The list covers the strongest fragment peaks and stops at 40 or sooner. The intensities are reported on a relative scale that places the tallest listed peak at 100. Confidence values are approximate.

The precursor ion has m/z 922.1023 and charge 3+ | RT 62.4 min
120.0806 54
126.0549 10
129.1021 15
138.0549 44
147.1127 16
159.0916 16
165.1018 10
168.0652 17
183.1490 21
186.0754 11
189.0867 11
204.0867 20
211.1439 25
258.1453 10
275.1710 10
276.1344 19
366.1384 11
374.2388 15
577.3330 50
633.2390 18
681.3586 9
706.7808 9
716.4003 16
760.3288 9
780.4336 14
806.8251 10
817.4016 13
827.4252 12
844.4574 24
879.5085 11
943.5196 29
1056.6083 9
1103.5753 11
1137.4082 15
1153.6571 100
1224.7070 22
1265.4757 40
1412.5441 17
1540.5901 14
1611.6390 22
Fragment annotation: 147.1127 = y1 +K | 275.1710 = y2 +Q | 374.2388 = y3 +V | 716.4003 = y6 +NEV | 844.4574 = y7 +Q | 943.5196 = y8 +V | 1056.6083 = y9 +L | 1153.6571 = y10 +P | 577.3330 = y10^2+ | 1224.7070 = y11 +A | 189.0867 = b2 +TS | 760.3288 = b7 | 1265.4757 = b11 | 633.2390 = b11^2+ | 1412.5441 = b12 +F | 706.7808 = b12^2+ | 1540.5901 = b13 +Q | 1611.6390 = b14 +A | 129.1021 = y1-H2O | 258.1453 = y2-NH3 | 827.4252 = y7-NH3 | 183.1490 = PL-CO internal | 211.1439 = PL internal | 276.1344 = FQ internal | 681.3586 = PLVQNE internal | 120.0806 = imm F
Ranking:
1. TSSEAFHSC[Carbamidomethyl]EQ[Deamidated]FQAPLVQNEVVQK [0.60]
2. something unlisted [0.40]
Measured neutral mass: 2763.285 Da

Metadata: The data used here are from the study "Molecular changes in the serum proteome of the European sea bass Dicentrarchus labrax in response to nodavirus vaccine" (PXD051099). Species: Dicentrarchus labrax. Conditions of this sample: material: blood serum. The enzyme used for digestion was trypsin. The instrument was Orbitrap Exploris 480.